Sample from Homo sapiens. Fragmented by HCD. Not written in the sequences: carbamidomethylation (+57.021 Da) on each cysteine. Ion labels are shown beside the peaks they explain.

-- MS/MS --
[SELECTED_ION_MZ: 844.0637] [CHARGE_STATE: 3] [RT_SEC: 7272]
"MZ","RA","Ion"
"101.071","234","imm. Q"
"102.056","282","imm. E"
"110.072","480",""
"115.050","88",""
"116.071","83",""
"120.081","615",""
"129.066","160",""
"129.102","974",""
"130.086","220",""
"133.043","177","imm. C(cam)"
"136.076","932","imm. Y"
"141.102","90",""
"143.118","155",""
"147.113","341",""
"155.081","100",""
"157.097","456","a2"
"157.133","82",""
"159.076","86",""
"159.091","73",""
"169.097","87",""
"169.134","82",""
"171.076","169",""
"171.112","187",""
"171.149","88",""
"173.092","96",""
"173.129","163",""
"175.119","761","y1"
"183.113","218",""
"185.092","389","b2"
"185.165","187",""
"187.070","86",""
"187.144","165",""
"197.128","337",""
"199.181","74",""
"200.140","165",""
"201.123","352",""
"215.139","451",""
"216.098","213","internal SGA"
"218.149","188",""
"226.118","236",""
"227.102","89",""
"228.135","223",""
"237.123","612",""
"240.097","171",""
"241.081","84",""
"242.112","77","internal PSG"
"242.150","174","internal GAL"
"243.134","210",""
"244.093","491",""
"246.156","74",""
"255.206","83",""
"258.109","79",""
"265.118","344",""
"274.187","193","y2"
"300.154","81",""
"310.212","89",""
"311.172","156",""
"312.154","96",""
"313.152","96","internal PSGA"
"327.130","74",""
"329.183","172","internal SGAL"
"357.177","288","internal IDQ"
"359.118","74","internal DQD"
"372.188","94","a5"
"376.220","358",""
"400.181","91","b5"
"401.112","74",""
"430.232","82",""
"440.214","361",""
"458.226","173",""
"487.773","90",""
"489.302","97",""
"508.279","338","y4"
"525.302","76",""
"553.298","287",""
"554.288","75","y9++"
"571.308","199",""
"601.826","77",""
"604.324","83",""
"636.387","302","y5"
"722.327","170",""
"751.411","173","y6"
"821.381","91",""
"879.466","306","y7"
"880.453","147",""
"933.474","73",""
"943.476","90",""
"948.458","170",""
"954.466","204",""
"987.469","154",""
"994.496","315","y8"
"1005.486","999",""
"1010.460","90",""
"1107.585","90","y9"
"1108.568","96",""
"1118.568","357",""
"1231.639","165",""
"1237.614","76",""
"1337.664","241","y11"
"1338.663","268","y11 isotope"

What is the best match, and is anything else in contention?
* SPSGALEECYVTEIDQDKYAVR (99%)

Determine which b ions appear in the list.
b2 and b5.

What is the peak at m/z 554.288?
Peak m/z 554.288 -> y9++: the last 9 residues (IDQDKYAVR), charge 2+.